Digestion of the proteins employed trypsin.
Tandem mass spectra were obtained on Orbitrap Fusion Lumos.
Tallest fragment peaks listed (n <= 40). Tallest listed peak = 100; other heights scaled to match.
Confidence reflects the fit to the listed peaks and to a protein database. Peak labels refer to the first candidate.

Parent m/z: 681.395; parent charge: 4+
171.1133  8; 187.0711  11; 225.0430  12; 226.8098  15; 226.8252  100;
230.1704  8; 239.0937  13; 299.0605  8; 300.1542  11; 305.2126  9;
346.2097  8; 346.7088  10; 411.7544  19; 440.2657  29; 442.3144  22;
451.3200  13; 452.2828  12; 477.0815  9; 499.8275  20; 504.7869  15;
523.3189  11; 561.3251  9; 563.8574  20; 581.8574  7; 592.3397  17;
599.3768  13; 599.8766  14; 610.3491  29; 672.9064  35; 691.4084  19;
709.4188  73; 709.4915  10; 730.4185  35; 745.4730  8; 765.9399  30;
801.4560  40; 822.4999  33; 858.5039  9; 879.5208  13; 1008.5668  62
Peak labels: y1+ +K[+304.2071] = 451.3200, y2++ +K[+304.2071] = 442.3144, y3++ +D = 499.8275, y4++ +Q = 563.8574, y5++ +A = 599.3768, y6++ +F = 672.9064, y7++ +D = 730.4185, y8++ +A = 765.9399, y9++ +A = 801.4560, b1+ +[+304.2071]-F = 452.2828, b2+ +A = 523.3189, b3+ +S = 610.3491, b4+ +V = 709.4188, b5+ +L = 822.4999, b6+ +G = 879.5208, b7+ +E = 1008.5668, b3-H2O+ = 592.3397, b4-H2O+ = 691.4084, internal LG = 171.1133, internal GE = 187.0711, internal LGE = 300.1542, intact tag = 305.2126, y5++ iso1 = 599.8766
Peptide call: [+304.2071]-FASVLGEIAADFAQDK[+304.2071]K[+304.2071] (99%)
Elemental formula: C106[13C]21H203N23[15N]6O35
Monoisotopic mass: 2721.5523 Da
Share of listed intensity explained: 66%
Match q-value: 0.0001
Neutral mass: 2721.551 Da
Stretches of unproven order: none